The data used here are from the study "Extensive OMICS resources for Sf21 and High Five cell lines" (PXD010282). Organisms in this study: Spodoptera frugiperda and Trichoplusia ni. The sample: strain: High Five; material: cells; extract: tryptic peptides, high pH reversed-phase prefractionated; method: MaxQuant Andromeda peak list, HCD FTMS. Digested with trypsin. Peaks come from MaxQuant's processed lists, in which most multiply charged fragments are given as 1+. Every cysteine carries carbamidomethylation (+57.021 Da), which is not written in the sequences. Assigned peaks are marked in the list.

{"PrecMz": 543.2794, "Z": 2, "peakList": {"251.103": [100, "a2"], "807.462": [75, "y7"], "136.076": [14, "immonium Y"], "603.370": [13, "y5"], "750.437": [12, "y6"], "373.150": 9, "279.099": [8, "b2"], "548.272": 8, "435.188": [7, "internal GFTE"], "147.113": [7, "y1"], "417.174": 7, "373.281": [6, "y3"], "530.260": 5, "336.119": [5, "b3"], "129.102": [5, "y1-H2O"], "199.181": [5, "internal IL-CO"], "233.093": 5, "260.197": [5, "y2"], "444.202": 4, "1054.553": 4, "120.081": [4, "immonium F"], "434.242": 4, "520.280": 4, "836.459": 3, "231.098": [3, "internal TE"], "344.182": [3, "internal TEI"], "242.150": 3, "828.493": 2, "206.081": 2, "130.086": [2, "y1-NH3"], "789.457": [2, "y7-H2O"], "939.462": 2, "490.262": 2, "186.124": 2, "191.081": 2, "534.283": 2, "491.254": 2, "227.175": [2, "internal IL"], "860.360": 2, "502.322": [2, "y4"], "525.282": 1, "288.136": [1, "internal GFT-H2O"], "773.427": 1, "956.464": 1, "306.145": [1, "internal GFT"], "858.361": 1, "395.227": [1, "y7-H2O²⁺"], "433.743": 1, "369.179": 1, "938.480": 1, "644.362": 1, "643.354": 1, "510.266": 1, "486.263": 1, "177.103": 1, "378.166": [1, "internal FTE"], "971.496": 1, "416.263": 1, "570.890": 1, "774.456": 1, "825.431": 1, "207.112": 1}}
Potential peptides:
1. DYGFTEILK | 0.99
Elemental formula: C51H76N10O16; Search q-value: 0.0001; Order not fixed by the main ion series: D1-Y2